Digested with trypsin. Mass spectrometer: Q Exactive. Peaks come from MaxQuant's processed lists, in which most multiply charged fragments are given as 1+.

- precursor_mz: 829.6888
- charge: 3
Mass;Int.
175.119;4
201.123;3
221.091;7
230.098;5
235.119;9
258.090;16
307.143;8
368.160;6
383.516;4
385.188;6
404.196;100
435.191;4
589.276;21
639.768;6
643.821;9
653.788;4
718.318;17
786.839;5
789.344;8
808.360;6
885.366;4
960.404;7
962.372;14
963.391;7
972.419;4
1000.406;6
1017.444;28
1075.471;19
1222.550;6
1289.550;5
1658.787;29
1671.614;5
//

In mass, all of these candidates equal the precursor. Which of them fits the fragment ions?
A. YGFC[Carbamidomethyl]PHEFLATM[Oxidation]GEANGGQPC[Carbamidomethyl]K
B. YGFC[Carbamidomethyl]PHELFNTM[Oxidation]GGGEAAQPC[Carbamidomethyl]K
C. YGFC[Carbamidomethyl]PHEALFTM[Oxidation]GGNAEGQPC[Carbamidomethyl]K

Candidate C.

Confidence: almost certain, 99%
Fragment assignments: y2 at 307.143, y3 at 404.196, y5 at 589.276, y6 at 718.318, y7 at 789.344, y9 at 960.404, y10 at 1017.444, b2 at 221.091, b3 at 368.160, b8 at 962.372, b9 at 1075.471, b10 at 1222.550, b16++ at 885.366, y10-NH3 at 1000.406, p-CH4SO+++ at 808.360, int. PH at 235.119, int. C[Carbamidomethyl]P at 258.090